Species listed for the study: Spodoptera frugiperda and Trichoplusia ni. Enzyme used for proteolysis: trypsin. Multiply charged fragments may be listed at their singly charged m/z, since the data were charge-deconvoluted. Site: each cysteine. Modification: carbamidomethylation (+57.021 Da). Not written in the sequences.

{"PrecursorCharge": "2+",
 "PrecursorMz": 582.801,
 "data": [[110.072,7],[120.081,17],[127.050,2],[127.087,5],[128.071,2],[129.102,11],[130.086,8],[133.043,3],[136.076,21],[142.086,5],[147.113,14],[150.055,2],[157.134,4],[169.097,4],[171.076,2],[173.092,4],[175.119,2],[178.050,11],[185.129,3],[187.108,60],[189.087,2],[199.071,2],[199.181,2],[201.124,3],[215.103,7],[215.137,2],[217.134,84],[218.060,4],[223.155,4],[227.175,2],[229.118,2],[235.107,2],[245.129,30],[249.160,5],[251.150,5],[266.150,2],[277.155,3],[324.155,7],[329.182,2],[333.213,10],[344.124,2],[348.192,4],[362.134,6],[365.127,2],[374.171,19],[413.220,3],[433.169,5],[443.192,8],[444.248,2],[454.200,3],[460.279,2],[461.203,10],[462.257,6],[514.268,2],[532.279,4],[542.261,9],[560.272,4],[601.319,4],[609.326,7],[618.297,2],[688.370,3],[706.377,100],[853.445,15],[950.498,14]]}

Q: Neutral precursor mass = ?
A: That works out to 1163.587 Da: (m/z − 1.00728) × 2.

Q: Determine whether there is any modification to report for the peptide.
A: None to report.

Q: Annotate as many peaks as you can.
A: {"147.113": "y1", "333.213": "y3", "462.257": "y4", "609.326": "y5", "706.377": "y6", "853.445": "y7", "950.498": "y8", "215.103": "b2", "129.102": "y1-H2O", "130.086": "y1-NH3", "444.248": "y4-H2O", "688.370": "y6-H2O", "187.108": "a2", "217.134": "internal PF-CO", "245.129": "internal PF", "374.171": "internal PFE", "461.203": "internal PFES", "560.272": "internal PFESV", "618.297": "internal PFPFE", "120.081": "Imm-F"}

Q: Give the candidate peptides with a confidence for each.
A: DVPFPFESVK (almost certain, 99%)